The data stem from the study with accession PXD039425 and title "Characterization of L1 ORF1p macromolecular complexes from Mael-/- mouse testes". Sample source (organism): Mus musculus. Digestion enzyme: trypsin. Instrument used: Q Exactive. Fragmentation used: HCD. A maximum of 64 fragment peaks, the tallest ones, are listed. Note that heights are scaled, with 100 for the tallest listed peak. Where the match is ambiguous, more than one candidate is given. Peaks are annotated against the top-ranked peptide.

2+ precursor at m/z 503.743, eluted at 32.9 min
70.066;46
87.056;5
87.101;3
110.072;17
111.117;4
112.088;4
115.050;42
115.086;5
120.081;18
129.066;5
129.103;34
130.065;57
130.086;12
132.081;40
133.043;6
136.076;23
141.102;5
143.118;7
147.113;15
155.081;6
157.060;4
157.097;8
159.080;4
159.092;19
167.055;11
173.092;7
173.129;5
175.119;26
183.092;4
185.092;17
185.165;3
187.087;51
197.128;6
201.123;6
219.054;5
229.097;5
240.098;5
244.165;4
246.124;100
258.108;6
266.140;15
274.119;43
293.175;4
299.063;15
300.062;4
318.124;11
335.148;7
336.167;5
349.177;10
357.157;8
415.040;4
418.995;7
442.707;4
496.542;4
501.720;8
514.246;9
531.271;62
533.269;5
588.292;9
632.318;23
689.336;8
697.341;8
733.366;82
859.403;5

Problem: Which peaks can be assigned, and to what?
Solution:
  175.119 y1
  335.148 y2
  531.271 y4
  266.140 y4(2+)
  632.318 y5
  733.366 y6
  274.119 b2
  318.124 y2-NH3
  514.246 y4-NH3
  357.157 b3-H2O
  246.124 a2
  197.128 internal-PV
  70.066 imm. P
  112.088 imm. R-NH3
  133.043 imm. C(cam)
  159.092 imm. W

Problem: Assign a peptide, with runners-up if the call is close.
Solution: SWTTPVC[Carbamidomethyl]R (prob. 0.95)

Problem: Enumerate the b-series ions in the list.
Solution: b2.

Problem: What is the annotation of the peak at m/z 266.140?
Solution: m/z 266.140 is identified as y4(2+), representing the last 4 residues (PVCR), charge 2+.

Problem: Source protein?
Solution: Caprin-2 (Caprin2, Q05A80), residues 436 to 443.